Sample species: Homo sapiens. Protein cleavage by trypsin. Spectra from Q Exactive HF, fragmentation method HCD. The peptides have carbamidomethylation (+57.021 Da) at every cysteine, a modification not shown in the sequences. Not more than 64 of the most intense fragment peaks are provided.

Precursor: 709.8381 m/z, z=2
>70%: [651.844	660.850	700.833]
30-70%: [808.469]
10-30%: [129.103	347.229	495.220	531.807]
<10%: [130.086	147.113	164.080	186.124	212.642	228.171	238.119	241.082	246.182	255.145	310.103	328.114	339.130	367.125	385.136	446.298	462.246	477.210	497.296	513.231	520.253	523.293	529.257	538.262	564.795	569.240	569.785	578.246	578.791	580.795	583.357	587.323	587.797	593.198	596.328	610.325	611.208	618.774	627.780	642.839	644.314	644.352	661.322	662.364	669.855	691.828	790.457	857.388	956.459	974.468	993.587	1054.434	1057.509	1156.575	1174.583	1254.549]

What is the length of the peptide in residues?
A total of 13 residues.

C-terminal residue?
Lysine, written K.

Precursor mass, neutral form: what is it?
In daltons, 1417.662, from (m/z − 1.00728) × 2.

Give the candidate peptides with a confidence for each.
EES[Phospho]GKPGAHVTVK
How sure: 99%

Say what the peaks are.
ion	m/z
y1-H2O	129.103
y1-NH3	130.086
y1	147.113
internal GK	186.124
y2-H2O	228.171
b2-H2O	241.082
y2	246.182
b3-H3PO4	328.114
y3	347.229
b4-H3PO4	385.136
y4	446.298
internal PGAHV	462.246
y10++	497.296
b5-H3PO4	513.231
y11-H3PO4++	531.807
b11-H3PO4++	538.262
b11-H2O++	578.246
y11++	580.795
y5	583.357
b12-H3PO4++	587.797
b5-H2O	593.198
y12-H3PO4++	596.328
b5	611.208
b12-H2O++	627.780
precursor-H3PO4++	660.850
precursor-H2O++	700.833
y8-H2O	790.457
y8	808.469
b10-H3PO4	974.468
y10	993.587
b10-H2O	1054.434
b12-H3PO4	1174.583
b12-H2O	1254.549

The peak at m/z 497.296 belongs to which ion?
The ion y10++ accounts for m/z 497.296: the last 10 residues (GKPGAHVTVK), charge 2+.

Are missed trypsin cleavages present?
No missed cleavages.

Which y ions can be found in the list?
y1, y2, y3, y4, y5, y8, y10 and y11.

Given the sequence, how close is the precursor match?
From the calculated m/z, 709.8374, an error of +1.0 ppm follows.